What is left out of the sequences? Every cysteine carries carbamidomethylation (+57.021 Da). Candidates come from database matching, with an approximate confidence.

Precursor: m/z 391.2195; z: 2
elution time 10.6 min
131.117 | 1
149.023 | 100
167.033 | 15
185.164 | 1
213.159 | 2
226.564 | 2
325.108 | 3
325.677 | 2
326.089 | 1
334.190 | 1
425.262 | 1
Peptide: GDALHIR, 60%
Observed mass: 780.424 Da
Peak annotations: y3 at 425.26

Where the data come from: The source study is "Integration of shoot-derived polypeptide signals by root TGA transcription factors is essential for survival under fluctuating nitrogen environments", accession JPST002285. Material from Arabidopsis thaliana was analysed. The proteins were cleaved with trypsin. Note that the data were acquired on Orbitrap Exploris 480 with HCD fragmentation.